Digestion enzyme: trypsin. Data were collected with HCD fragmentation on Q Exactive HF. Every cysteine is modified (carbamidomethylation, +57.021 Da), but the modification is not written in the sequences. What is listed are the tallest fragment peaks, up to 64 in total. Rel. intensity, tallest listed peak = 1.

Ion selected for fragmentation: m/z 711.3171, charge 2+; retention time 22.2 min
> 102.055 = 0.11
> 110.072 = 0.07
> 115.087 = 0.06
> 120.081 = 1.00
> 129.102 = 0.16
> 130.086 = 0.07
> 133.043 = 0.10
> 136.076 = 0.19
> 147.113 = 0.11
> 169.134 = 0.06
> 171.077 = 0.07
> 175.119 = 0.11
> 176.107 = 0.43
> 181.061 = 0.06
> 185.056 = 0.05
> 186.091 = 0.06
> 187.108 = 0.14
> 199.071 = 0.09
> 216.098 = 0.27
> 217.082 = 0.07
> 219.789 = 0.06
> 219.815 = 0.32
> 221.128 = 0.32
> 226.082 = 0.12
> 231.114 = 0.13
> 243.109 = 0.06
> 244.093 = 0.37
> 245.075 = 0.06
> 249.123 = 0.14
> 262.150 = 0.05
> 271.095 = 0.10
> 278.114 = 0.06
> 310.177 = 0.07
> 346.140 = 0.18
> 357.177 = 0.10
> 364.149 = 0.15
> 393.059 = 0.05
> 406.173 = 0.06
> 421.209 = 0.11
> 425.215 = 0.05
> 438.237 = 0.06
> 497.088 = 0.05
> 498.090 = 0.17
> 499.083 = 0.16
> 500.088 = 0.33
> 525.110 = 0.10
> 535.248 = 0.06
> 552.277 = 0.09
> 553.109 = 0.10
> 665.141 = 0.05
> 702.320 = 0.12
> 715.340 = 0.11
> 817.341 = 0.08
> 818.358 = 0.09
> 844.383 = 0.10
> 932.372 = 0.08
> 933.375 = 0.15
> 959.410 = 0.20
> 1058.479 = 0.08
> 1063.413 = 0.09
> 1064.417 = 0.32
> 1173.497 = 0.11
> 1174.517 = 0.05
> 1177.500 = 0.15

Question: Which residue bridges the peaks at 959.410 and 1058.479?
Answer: Between the peaks lies a gap of 99.069, matching valine (V), for which the residue mass is 99.068.

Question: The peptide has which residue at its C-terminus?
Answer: Lysine [K].

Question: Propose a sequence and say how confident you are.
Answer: FTDVDEYNQYK (99%)

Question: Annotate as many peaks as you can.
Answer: y1 147.113, y2 310.177, y3 438.237, y4 552.277, y5 715.340, y6 844.383, y7 959.410, y8 1058.479, y9 1173.497, b2 249.123, b3 364.149, y1-H2O 129.102, y1-NH3 130.086, y3-NH3 421.209, y4-NH3 535.248, b2-H2O 231.114, b3-H2O 346.140, a2 221.128, int. YNQ 406.173, imm E 102.055, imm F 120.081, imm Y 136.076

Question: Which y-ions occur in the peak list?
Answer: y1, y2, y3, y4, y5, y6, y7, y8 and y9.

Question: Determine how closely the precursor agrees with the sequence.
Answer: Computed m/z 711.3146, giving +3.5 ppm error.

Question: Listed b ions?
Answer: b2 and b3.